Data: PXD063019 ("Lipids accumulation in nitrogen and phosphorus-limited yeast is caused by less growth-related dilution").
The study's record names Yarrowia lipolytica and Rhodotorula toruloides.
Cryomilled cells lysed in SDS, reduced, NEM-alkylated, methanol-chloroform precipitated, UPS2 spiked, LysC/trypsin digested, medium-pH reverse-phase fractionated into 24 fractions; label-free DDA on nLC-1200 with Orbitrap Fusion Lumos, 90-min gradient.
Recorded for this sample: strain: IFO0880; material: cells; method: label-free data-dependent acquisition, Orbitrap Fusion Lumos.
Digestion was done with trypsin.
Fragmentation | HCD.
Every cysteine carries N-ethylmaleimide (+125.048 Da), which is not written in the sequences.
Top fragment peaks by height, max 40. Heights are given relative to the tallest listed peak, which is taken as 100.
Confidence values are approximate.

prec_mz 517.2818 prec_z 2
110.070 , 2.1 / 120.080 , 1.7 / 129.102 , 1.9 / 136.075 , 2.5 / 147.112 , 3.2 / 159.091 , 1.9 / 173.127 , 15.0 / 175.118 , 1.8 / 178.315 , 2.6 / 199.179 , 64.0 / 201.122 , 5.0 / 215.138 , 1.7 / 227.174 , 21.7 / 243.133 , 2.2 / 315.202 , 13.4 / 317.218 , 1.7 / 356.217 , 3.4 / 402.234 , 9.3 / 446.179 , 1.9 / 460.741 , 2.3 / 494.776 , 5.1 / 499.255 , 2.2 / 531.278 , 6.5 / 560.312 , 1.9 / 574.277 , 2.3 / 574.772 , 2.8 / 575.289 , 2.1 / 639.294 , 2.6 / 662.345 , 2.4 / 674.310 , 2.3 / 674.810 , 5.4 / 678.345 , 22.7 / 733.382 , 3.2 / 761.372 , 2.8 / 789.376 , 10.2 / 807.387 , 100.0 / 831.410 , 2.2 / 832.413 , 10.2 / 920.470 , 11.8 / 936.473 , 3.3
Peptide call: LIEFESPAK
Estimated probability: 0.99
Runners-up: none close
Modifications: none
Elemental formula: C48H76N10O15
Error: -0.1 ppm
Matched intensity: 78%
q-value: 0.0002
Neutral mass: 1032.549 Da
Stretches of unproven order: P7-A8
Fragment annotation: 120.08: imm(F) | 129.10: y1-H2O | 147.11: y1 | 199.18: a2 | 201.12: y2-NH3 | 215.14: internal-IE-CO | 227.17: b2 | 243.13: internal-IE | 315.20: y3 | 356.22: b3 | 402.23: y4 | 460.74: y8^2 | 531.28: y5 | 678.35: y6 | 789.38: y7-H2O | 807.39: y7 | 920.47: y8